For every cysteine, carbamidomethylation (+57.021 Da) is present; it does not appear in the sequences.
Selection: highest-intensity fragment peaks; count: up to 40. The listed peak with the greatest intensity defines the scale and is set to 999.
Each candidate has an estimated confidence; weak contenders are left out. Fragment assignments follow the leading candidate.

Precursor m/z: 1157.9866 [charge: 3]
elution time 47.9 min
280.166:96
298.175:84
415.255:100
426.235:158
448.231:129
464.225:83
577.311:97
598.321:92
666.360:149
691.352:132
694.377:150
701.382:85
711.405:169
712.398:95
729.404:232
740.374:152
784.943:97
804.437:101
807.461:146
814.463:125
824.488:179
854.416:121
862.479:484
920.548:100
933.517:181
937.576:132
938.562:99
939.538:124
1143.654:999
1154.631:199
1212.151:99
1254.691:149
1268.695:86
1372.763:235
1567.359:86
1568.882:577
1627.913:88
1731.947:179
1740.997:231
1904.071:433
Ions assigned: internal PVT-H2O = 280.17; internal PVT = 298.18; y4 = 415.26; internal LNPT = 426.24; internal PVHN = 448.23; internal PTHQ = 464.23; internal PTHQI = 577.31; y6 = 666.36; b6-NH3 = 694.38; b6 = 711.41; internal PTHQIY = 740.37; y15++ = 784.94; b7-NH3 = 807.46; b14++ = 814.46; b7 = 824.49; y8 = 862.48; b8-NH3 = 920.55; y9 = 933.52; b8 = 937.58; y11 = 1143.65; y21++ = 1154.63; y12-NH3 = 1254.69; y13 = 1372.76; y15 = 1568.88; b14 = 1627.91; y16 = 1731.95; b15 = 1741.00; b16 = 1904.07
First choice: LLLNQELLLNPTHQIYPVTQPLAPVHNPISV
Est. probability: 90%
Elemental formula: C161H259N41O44; Calculated mass: 3470.9290 Da; Error: +2.6 ppm; Explained intensity: 81%; Backbone bonds with an ion: 13 of 30; Organism: Homo sapiens

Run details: The origin of the sample is Homo sapiens. Fragmentation method: HCD.